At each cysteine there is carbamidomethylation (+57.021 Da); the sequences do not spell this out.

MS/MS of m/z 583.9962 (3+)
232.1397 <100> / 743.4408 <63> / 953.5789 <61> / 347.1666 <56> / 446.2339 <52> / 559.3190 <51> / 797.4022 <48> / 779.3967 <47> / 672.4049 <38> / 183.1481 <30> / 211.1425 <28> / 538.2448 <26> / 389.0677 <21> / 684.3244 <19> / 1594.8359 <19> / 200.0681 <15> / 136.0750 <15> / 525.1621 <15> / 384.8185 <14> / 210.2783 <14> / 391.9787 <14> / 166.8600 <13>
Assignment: EPIDTQIPLAILVN[+0.9840]GR
Estimated confidence: secure
Formula: C78H132N20O25
Precursor mass error: -0.3 ppm
Intensity explained: 81%
Backbone bonds with an ion: 8 of 15
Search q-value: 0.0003
Fragment annotation: 232.1397 is y2, 743.4408 is y7, 953.5789 is y9, 347.1666 is y3, 446.2339 is y4, 559.3190 is y5, 797.4022 is b7, 779.3967 is b7-18, 672.4049 is y6, 183.1481 is int PI-28, 211.1425 is int PI, 538.2448 is b5-18, 684.3244 is b6

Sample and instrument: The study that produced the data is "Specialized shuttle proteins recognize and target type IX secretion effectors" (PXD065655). Species sampled: Flavobacterium johnsoniae. Experimental condition: strain: CJ1827 (streptomycin-resistant derivative of ATCC 17061); material: cell lysate; medium: Casitone Yeast Extract (CYE); extract: anti-GFP co-immunoprecipitation after DSSO cross-linking. For digestion, trypsin was used. Acquisition was done on Q Exactive Plus. Where isotope peaks gave a fragment's charge, it was converted to its singly charged m/z.